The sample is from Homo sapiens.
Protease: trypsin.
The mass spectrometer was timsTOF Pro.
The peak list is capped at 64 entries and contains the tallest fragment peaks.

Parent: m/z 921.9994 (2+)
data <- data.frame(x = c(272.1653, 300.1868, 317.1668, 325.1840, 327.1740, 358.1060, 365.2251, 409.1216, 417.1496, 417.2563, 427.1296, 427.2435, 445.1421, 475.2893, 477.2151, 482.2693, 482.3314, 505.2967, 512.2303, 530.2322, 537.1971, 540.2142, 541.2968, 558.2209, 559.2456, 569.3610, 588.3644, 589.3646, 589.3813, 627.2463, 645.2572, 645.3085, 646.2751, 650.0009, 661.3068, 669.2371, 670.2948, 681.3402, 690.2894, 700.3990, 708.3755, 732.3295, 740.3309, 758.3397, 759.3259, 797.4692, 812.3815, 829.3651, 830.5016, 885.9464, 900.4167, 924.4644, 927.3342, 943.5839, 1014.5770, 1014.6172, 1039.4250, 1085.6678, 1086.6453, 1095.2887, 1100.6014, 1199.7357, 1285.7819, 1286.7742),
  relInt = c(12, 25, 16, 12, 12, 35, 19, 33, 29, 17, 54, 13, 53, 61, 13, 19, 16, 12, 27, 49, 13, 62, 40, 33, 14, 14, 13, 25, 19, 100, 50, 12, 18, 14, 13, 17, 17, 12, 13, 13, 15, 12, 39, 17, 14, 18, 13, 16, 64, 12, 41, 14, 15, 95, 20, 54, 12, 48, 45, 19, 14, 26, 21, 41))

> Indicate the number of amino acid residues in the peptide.
It has 18 residues.

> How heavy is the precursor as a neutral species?
Take the m/z, subtract 1.00728, multiply what remains by 2, and you get 1841.984 Da.

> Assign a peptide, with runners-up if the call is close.
1. [Gln->pyro-Glu]-QDMSISLAALELLSGLAK	0.99

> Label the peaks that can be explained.
  358.1060 b(3)
  427.1296 b(4)-H2O
  445.1421 b(4)
  475.2893 y(5)
  530.2322 a(5)
  540.2142 b(5)-H2O
  558.2209 b(5)
  588.3644 y(6)
  627.2463 b(6)-H2O
  645.2572 b(6)
  740.3309 b(7)-H2O
  758.3397 b(7)
  829.3651 b(8)
  830.5016 y(8)
  900.4167 b(9)
  943.5839 y(9)
  1014.6172 y(10)
  1085.6678 y(11)
  1285.7819 y(13)